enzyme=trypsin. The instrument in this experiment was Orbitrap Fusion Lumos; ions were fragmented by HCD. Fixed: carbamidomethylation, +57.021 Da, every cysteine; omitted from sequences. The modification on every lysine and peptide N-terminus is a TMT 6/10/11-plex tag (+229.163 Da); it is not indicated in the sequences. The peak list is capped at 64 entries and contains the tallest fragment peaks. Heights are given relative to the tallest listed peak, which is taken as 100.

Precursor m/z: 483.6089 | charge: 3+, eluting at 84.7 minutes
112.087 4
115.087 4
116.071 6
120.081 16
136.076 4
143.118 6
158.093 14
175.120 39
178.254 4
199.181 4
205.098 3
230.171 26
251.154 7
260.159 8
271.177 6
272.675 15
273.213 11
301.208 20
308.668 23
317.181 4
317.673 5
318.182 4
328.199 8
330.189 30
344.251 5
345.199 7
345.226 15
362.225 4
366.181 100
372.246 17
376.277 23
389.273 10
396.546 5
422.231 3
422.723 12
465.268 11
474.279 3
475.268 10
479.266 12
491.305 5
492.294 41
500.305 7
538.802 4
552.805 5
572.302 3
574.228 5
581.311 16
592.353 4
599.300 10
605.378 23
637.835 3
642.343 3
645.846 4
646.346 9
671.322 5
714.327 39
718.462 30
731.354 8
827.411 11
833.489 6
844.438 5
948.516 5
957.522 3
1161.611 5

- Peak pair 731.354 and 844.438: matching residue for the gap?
  Difference 113.084, in line with leucine or isoleucine (L/I) (residue mass 113.084).

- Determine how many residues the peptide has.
  Residues: 10.

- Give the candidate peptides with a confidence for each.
  DRDDIIFGLR (confidence 99%)

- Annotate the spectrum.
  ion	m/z
immonium R-NH3	112.087
immonium F	120.081
y(1)-NH3	158.093
y(1)	175.120
internal FG	205.098
intact tag	230.171
b(2)++	251.154
y(2)-NH3	271.177
b(3)++	308.668
internal IFG	318.182
y(3)-NH3	328.199
b(1)	345.199
y(3)	345.226
b(4)++	366.181
b(5)++	422.723
y(4)-NH3	475.268
b(6)++	479.266
y(4)	492.294
b(7)++	552.805
b(8)-H2O++	572.302
b(8)++	581.311
b(3)-NH3	599.300
y(5)	605.378
b(4)-NH3	714.327
y(6)	718.462
b(4)	731.354
b(5)-NH3	827.411
y(7)	833.489
b(5)	844.438
y(8)	948.516
b(6)	957.522
b(8)	1161.611

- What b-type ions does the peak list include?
  b1, b2, b3, b4, b5, b6, b7 and b8.